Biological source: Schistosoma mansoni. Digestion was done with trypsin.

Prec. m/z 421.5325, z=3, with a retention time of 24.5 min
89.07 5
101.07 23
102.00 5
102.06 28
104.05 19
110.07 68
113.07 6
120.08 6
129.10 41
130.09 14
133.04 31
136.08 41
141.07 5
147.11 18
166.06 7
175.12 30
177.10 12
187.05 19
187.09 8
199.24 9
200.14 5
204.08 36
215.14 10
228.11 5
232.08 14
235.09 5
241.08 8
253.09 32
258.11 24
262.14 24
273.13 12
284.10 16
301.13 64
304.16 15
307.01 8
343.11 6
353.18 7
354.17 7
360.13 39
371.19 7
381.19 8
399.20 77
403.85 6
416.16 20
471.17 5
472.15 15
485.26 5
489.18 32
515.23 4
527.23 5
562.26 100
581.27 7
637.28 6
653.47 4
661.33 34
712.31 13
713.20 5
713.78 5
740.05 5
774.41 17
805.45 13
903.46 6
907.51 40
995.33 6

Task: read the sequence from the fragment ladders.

For precursor m/z 421.5325 and charge 3+: neutral mass 1261.576 Da.

y series | from C-terminus | start H2O + H+ (19.018):
y1 147.11: +128.09 = K
y2 262.14: +115.03 = D
y3 399.20: +137.06 = H
y4 562.26: +163.06 = Y
y5 661.33: +99.07 = V
y6 774.41: +113.08 = L/I
y7 903.46: +129.05 = E
Last y ion to whole peptide (MH+): 359.12 = a gap, not read here

Beginning at a proton (1.007), read the b ions from the N-terminus:
b2 232.08: +231.07 = perhaps A + C(+57.02) (order unknown)
b3 360.13: +128.05 = Q
b4 489.18: +129.05 = E

The steps fix [231.07 Da]QELVYHDK, where a mass stands for residues that they leave open. L is written for L/I.

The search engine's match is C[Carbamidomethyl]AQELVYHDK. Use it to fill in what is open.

Gap 231.07 -> C[Carbamidomethyl]A (231.068)
Calculated mass 1261.576 Da; observed 1261.576 Da.

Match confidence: almost certain
Assignments:
- 101.07: imm(Q)
- 102.06: imm(E)
- 110.07: imm(H)
- 129.10: y1-H2O
- 130.09: y1-NH3
- 133.04: a1
- 136.08: imm(Y)
- 147.11: y1
- 204.08: a2
- 232.08: b2
- 253.09: internal HD
- 258.11: internal QE
- 262.14: y2
- 273.13: internal YH-CO
- 301.13: internal YH
- 343.11: b3-NH3
- 353.18: internal QEL-H2O
- 360.13: b3
- 371.19: internal QEL
- 381.19: y3-H2O
- 399.20: y3
- 416.16: internal YHD
- 471.17: b4-H2O
- 472.15: b4-NH3
- 489.18: b4
- 515.23: internal VYHD
- 562.26: y4
- 661.33: y5
- 774.41: y6
- 903.46: y7